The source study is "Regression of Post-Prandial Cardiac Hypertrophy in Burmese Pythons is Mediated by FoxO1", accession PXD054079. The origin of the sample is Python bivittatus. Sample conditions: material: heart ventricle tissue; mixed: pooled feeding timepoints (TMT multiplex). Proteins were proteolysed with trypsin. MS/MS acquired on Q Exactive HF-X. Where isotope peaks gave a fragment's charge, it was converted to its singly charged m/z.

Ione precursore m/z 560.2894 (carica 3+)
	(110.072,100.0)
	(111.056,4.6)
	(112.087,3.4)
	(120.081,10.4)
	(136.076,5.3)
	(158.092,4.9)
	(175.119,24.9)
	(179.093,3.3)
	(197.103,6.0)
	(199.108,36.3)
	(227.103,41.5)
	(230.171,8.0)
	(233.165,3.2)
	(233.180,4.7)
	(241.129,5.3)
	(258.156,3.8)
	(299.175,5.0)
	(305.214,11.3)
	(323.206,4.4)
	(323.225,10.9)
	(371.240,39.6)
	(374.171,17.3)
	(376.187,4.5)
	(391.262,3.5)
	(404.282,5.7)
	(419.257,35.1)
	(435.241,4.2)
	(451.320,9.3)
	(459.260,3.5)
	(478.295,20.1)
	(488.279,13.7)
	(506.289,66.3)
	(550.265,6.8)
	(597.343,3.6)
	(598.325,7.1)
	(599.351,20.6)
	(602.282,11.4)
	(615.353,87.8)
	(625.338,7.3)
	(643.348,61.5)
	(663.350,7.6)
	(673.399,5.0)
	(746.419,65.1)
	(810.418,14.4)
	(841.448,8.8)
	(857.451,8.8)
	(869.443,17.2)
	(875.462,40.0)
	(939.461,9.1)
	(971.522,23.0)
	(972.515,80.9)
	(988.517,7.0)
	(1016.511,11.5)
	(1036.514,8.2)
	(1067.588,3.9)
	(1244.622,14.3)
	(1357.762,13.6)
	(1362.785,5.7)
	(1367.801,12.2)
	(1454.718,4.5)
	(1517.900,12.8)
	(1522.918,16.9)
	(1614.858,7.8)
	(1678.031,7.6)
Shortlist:
* (tmtpro)-NSHPEFIDIM(ox)R (confident)
Elemental formula: C67[13C]7H116N18[15N]2O22S
Precursor error: -0.3 ppm
Matched intensity: 81%
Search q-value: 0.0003
From protein: Deoxyribonuclease TATDN1 (TATDN1, A0A9F2WA51)
Location: 152-162
Order taken from the database: I9-M10
Fragment matches: {"y1+ +R": 175.119, "y3+ +IM(ox)": 435.241, "y4+ +D": 550.265, "y5+ +I": 663.350, "y6+ +F": 810.418, "y7+ +E": 939.461, "y8+ +P": 1036.514, "b1+ +(tmtpro)-N": 419.257, "b2+ +S": 506.289, "b3+ +H": 643.348, "b5+ +PE": 869.443, "b6+ +F": 1016.511, "b8+ +ID": 1244.622, "y1-NH3+": 158.092, "y2-CH4SO+": 258.156, "y3-CH4SO+": 371.240, "y5-CH4SO+": 599.351, "y6-CH4SO+": 746.419, "y7-CH4SO+": 875.462, "y8-CH4SO+": 972.515, "b2-H2O+": 488.279, "b3-H2O+": 625.338, "a1+": 391.262, "a2+": 478.295, "a3+": 615.353, "a5+": 841.448, "a6+": 988.517, "PE-CO internal": 199.108, "PE internal": 227.103, "PEF internal": 374.171, "FID internal": 376.187, "PEFID internal": 602.282, "imm H": 110.072, "imm R-NH3": 112.087, "imm F": 120.081, "whole tag": 305.214}